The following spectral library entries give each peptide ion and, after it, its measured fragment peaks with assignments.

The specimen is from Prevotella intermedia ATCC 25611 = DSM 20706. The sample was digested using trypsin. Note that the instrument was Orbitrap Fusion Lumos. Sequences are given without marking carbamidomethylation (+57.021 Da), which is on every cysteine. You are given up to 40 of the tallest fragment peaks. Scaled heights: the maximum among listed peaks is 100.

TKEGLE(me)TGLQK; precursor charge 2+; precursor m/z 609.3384
86.096[7] L/I immonium
129.102[100] y1-H2O
130.086[5] y1-NH3
147.112[11] y1
175.118[18]
178.245[5]
195.112[5]
212.139[12] b2-H2O
230.149[35] b2
240.134[6]
255.108[14]
257.160[9] y2-H2O
258.144[11] y2-NH3
275.171[11] y2
286.139[6]
341.182[6] b3-H2O
359.192[19] b3
445.276[10] y4
529.298[6] b5
542.299[5]
546.324[17] y5
550.812[38]
551.313[43]
558.816[17] y10²⁺
599.318[5]
599.817[12]
689.382[19] y6
702.388[10]
714.369[5]
802.466[6] y7
829.378[7]
831.430[10]
859.487[52] y8
942.463[8]
943.500[6] b9
944.513[13]
970.521[15] y9-H2O
988.531[94] y9
1041.530[5]
1042.535[5]
How sure: fairly high, 90%

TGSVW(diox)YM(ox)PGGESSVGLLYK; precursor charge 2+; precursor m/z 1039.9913
147.113[7] y1
175.086[18]
219.077[5]
228.098[22] b3-H2O
230.081[8]
246.108[23] b3
299.171[13]
310.176[15] y2
311.106[6] internal-YM(ox)
317.182[10] a4
327.167[18] b4-H2O
341.145[10] internal-PGGE
345.177[7] b4
382.140[12] internal-W(diox)Y
423.260[8] y3
428.177[5] internal-PGGES
444.246[25]
545.235[6] b5-H2O
545.293[12]
563.245[10] b5
593.366[22] y5
599.247[5]
616.273[7]
692.435[5] y6
756.387[6]
779.466[6] y7
784.385[7]
866.500[10] y8
897.468[10]
1052.557[6] y10
1109.586[7] y11
1206.636[100] y12
1220.578[16]
1221.582[16]
1289.673[10] y13-CH4SO
1349.621[9]
1350.620[9]
1353.673[11] y13
1452.737[12] y14-CH4SO
1516.736[13] y14
How sure: fairly high, 90%

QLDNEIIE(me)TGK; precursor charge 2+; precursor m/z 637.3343
87.055[18] N immonium
88.039[24] D immonium
101.071[19] a1
110.071[22]
129.102[26] y1-H2O
130.086[25] y1-NH3
141.066[32]
147.113[30] y1
158.092[86]
180.102[25]
186.087[57]
197.128[56]
204.134[40] y2
214.155[35] a2
225.123[17] b2-NH3
230.077[24] internal-DN
276.156[20]
305.182[67] y3
359.120[23] internal-DNE
369.141[29]
430.231[18] y4-H2O
448.241[55] y4
486.293[35]
543.315[100] y5-H2O
556.319[31]
561.325[56] y5
583.237[38] b5-NH3
627.337[24]
628.331[80] precursor-H2O²⁺
674.409[38] y6
695.338[20] b6-H2O
729.394[62]
732.332[15]
757.440[23]
858.436[28]
951.438[17]
973.463[43]
1032.521[39] y9
1087.507[67]
1168.528[29]
How sure: fairly high, 90%

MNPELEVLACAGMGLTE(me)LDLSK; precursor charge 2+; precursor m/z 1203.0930
199.108[26] internal-PE-CO
227.103[84] internal-PE
234.145[26] y2
243.134[21] internal-EL
246.091[60] b2
279.098[15]
340.187[79] internal-PEL
341.147[22] internal-NPE
342.204[23] internal-LEV
347.230[25] y3
454.232[17] internal-NPEL
455.160[35] b4-NH3
462.257[45] y4
469.230[95] internal-PELE
472.187[31] b4
540.303[17]
568.245[28] b5-NH3
568.299[58] internal-PELEV
575.341[41] y5
583.274[31]
585.272[26] b5
681.383[31] internal-PELEVL
682.341[20]
697.288[31] b6-NH3
714.315[51] b6
718.400[34] y6
796.358[21] b7-NH3
813.383[39] b7
819.447[49] y7
926.470[27] b8
989.552[73] y9
997.497[17] b9
1134.501[14]
1177.614[78] y11
1248.651[54] y12
1408.682[72] y13
1479.718[100] y14
1592.805[80] y15
1691.868[35] y16
1820.923[28] y17
How sure: fairly high, 90%